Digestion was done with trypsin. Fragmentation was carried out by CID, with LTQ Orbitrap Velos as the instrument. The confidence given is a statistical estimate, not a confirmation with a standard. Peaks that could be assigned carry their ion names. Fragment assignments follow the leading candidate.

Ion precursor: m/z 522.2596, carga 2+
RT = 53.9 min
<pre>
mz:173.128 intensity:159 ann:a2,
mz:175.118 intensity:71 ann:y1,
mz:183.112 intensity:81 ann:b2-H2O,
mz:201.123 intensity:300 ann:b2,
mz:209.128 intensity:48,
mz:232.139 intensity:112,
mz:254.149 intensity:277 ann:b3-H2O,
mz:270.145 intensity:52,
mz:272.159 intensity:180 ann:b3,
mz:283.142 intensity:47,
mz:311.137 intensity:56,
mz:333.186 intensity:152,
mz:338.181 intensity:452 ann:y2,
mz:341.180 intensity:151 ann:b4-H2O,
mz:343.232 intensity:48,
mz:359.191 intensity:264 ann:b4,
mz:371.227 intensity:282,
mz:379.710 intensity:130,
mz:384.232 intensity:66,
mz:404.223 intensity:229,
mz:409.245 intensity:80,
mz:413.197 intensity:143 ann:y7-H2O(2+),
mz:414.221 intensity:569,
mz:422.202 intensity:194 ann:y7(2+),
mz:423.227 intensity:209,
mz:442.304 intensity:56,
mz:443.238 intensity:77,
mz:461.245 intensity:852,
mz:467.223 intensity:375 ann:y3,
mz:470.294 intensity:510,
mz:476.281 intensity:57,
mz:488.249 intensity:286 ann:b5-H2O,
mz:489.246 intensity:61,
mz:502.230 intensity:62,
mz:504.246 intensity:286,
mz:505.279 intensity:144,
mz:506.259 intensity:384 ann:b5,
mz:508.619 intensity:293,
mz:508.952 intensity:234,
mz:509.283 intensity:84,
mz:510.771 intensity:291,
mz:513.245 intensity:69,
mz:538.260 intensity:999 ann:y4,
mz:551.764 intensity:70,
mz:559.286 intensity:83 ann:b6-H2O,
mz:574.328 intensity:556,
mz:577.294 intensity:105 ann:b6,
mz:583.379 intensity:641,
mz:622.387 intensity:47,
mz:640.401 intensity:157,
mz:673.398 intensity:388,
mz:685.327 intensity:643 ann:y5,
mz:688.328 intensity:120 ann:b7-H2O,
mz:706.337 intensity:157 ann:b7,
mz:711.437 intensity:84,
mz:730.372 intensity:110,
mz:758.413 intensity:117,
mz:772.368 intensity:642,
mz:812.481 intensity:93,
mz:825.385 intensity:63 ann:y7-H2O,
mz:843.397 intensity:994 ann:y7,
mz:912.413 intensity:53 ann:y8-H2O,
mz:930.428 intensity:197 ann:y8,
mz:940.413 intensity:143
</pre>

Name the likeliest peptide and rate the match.
1. LSASFAQ[Deamidated]YR (0.99)